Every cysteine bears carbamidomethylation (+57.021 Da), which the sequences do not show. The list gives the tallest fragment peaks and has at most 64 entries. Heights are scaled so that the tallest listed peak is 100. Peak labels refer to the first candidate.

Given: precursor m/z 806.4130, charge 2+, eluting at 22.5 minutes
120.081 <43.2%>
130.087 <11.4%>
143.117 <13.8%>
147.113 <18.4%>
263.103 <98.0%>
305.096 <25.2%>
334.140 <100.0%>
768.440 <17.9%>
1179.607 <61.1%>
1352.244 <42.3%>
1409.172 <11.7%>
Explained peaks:
147.113: y1 +K
768.440: y7
1179.607: y11
263.103: b2 +FD
334.140: b3 +A
130.087: y1-17
120.081: imm F
Suggested sequence: FDAVGPQEHATQALK
Match confidence: 90%
Modified residues: none; Elemental formula: C71H110N20O23; Theoretical neutral mass: 1610.8053 Da; Precursor mass error: +3.8 ppm; Intensity explained: 79%; Protein's organism: Sordaria macrospora; Observed mass: 1610.811 Da; Order taken from the database: F1-D2, G5-E8, H9-L14

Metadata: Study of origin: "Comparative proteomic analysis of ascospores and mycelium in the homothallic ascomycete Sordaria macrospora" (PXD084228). The sample is from Sordaria macrospora. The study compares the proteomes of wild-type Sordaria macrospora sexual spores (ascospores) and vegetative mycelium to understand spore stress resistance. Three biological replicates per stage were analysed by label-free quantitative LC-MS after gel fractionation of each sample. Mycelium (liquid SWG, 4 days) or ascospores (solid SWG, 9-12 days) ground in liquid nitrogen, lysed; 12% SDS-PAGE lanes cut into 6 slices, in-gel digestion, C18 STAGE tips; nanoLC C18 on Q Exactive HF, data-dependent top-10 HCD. Conditions of this sample: genotype: wild type; medium: SWG medium. Enzyme used for proteolysis: trypsin. Mass spectrometer: Q Exactive HF. Fragmentation method: HCD.